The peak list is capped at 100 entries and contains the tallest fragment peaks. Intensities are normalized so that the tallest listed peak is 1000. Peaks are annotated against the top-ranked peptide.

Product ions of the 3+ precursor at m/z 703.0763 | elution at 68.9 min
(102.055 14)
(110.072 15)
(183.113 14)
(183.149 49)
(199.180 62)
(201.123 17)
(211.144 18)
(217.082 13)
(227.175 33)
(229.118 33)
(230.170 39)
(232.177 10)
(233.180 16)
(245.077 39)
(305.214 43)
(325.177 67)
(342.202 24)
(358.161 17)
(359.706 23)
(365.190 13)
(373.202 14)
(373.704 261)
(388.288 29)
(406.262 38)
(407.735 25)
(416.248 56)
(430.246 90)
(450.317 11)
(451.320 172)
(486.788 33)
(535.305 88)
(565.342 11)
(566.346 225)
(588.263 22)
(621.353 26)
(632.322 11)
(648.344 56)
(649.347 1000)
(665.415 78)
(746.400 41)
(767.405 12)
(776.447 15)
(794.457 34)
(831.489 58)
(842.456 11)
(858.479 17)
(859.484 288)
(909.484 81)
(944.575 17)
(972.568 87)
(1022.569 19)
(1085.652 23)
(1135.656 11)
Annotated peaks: y1+ +K(+304.21) at 451.320 | y2+ +D at 566.346 | y3+ +V at 665.415 | y4+ +E at 794.457 | y5+ +D at 909.484 | y6+ +I at 1022.569 | y7+ +L at 1135.656 | b1+ +(+304.21)-T at 406.262 | b2+ +E at 535.305 | b3+ +N at 649.347 | b4+ +P at 746.400 | b5+ +L at 859.484 | b6+ +I at 972.568 | b7+ +L at 1085.652 | y4-H2O+ at 776.447 | b3-NH3+ at 632.322 | b5-NH3+ at 842.456 | a3+ at 621.353 | a5+ at 831.489 | a6+ at 944.575 | internal PL-CO at 183.149 | internal LI-CO at 199.180 | internal ID-CO at 201.123 | internal PL at 211.144 | internal DE-CO at 217.082 | internal LI at 227.175 | internal ID at 229.118 | internal DE at 245.077 | internal LID at 342.202 | internal IDE at 358.161 | immonium E at 102.055 | tag ion at 305.214
Sequence: (+304.21)-TENPLILIDEVDK(+304.21)
Match confidence: 99%
Next best: none in contention
Mods: a TMTpro tag on the N-terminus and a TMTpro tag on K13; Chemical formula: C82[13C]14H161N17[15N]4O30; Calculated monoisotopic mass: 2106.2069 Da; Backbone bonds with an ion: 12 of 12; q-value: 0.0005; From protein: Lon protease homolog, mitochondrial (LONP1, P36776); Residues: 582-594; Species: Homo sapiens; Measured neutral mass: 2106.207 Da; Order taken from the database: none

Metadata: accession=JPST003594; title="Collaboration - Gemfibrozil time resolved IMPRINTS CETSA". Sample organism: Homo sapiens. Experimental condition: strain: PC3; fraction: 8. Proteolytic enzyme: trypsin. The peptide ions were fragmented by HCD; the mass spectrometer was Q Exactive.